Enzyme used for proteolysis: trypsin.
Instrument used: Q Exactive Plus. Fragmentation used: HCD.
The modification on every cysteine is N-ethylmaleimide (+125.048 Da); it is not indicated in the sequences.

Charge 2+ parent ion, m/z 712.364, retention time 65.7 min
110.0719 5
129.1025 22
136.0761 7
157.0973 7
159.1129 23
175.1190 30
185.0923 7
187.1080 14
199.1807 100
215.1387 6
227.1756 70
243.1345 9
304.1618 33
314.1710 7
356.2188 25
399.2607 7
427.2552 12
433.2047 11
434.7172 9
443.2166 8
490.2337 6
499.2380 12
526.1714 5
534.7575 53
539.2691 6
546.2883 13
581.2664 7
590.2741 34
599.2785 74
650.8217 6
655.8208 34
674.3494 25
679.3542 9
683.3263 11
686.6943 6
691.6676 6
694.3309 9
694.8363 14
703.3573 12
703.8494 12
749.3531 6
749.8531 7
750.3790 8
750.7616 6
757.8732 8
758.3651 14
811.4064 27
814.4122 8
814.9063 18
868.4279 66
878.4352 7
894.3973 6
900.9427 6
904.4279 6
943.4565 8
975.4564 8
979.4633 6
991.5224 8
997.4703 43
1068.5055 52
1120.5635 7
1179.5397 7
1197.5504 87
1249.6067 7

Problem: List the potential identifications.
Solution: IIEAEGHQLEER, firm

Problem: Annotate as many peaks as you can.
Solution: 199.1807 (a2+) | 1197.5504 (y10+) | 599.2785 (y10++) | 227.1756 (b2+) | 868.4279 (y7+) | 534.7575 (y9++) | 1068.5055 (y9+) | 997.4703 (y8+) | 590.2741 (y10-H2O++) | 655.8208 (y11++) | 304.1618 (y2+) | 175.1190 (y1+) | 811.4064 (y6+) | 674.3494 (y5+) | 356.2188 (b3+) | 546.2883 (y4+) | 499.2380 (y8++) | 703.8494 (p-NH3++) | 427.2552 (b4+) | 703.3573 (p-H2O++) | 433.2047 (y3+) | 434.7172 (y7++) | 243.1345 (internal-IE) | 443.2166 (internal-IEAE) | 750.3790 (b7+) | 991.5224 (b9+) | 399.2607 (a4+) | 314.1710 (internal-IEA) | 878.4352 (b8+) | 1120.5635 (b10+) | 1249.6067 (b11+) | 1179.5397 (y10-H2O+) | 979.4633 (y8-H2O+) | 490.2337 (y8-H2O++) | 215.1387 (internal-IE-CO) | 110.0719 (Imm-H)

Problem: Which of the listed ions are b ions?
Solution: b2, b3, b4, b7, b8, b9, b10 and b11.